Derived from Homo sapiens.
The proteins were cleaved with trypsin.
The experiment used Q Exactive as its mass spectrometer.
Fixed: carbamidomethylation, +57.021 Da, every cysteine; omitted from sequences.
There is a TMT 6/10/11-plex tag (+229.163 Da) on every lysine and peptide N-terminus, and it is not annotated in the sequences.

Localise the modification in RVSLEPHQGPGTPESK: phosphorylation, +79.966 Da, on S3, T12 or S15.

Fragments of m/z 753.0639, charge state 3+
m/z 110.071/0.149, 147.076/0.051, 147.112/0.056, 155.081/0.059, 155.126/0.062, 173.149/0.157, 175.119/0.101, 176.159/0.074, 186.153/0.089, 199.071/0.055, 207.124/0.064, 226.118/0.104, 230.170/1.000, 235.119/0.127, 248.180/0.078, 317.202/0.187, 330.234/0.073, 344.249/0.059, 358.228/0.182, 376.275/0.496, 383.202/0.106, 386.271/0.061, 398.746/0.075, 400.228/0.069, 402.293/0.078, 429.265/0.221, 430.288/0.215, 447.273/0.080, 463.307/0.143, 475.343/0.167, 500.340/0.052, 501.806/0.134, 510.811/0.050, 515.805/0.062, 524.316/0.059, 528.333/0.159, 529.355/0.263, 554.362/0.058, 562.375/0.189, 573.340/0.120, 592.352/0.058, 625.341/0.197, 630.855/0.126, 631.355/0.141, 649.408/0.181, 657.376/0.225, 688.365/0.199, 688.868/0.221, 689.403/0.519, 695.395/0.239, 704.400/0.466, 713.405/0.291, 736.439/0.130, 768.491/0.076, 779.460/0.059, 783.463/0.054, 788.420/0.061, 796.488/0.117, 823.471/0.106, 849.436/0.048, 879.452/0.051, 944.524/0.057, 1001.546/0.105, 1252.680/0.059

S3 is the modified position, so the peptide reads RVS[Phospho]LEPHQGPGTPESK. For y7 at 944.524 and y8 at 1001.546, S3 gives a match and placement on T12 gives none. The evidence from y2 at 463.307, y4 at 689.403 and y8 at 1001.546 fits S3 and not S15.

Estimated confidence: secure
Peak identities:
110.071 → H immonium
230.170 → whole tag
376.275 → y1
386.271 → b1
398.746 → b5-H3PO4++
447.273 → b6-H3PO4++
463.307 → y2
515.805 → b7-H3PO4++
554.362 → b3-H3PO4
592.352 → y3
689.403 → y4
796.488 → b5-H3PO4
944.524 → y7
1001.546 → y8